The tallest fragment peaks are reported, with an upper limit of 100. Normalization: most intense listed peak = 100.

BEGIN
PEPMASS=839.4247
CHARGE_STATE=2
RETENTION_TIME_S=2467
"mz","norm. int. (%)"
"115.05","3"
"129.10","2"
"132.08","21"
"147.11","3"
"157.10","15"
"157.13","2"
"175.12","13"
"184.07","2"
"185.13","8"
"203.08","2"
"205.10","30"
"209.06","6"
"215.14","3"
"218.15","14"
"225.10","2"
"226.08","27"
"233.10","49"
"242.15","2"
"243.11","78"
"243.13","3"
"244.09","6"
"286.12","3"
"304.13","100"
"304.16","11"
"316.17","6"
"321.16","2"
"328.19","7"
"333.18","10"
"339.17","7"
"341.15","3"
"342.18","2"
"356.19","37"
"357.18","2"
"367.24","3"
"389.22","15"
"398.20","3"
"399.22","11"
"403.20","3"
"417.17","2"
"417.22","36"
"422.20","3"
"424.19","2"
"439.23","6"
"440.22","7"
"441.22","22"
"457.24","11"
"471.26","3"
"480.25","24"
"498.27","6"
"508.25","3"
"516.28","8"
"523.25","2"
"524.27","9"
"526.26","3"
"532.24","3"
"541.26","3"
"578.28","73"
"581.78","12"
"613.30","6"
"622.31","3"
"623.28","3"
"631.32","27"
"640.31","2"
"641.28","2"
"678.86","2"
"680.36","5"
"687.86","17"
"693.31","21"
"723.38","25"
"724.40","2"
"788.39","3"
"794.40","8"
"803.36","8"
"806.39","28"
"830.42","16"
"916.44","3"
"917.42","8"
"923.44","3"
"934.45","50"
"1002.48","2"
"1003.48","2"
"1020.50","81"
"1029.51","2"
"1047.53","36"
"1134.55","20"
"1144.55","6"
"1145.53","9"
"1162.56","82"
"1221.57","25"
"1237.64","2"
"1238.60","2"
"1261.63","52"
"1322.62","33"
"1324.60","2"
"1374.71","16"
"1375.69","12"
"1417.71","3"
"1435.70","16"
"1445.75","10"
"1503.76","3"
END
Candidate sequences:
  TMALVDIQLDHHER - 0.99
Modified residues: none | Theoretical neutral mass: 1676.8304 Da | Mass error: +2.6 ppm | Share of listed intensity explained: 58% | Protein match: Platelet-derived growth factor D (PDGFD, Q9GZP0) | Residues: 346-359 | Measured neutral mass: 1676.835 Da | Residues whose order the peaks leave open: T1-M2
Annotation: 157.13: int(AL-CO), 175.12: y1, 185.13: int(AL), 203.08: int(MA), 205.10: a2, 233.10: b2, 242.15: int(IQ), 286.12: b3-H2O, 304.13: b3, 304.16: y2, 316.17: int(MAL), 328.19: int(LVD), 389.22: a4, 417.22: b4, 441.22: y3, 498.27: b5-H2O, 516.28: b5, 524.27: y8++, 578.28: y4, 581.78: y9++, 613.30: b6-H2O, 631.32: b6, 678.86: y11-H2O++, 687.86: y11++, 693.31: y5, 723.38: y12++, 788.39: y6-H2O, 806.39: y6, 830.42: precursor-H2O++, 916.44: y7-H2O, 917.42: y7-NH3, 934.45: y7, 1047.53: y8, 1144.55: y9-H2O, 1145.53: y9-NH3, 1162.56: y9, 1261.63: y10, 1445.75: y12

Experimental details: The sample originates from Homo sapiens. Protease: trypsin. For these spectra the fragmentation method was HCD.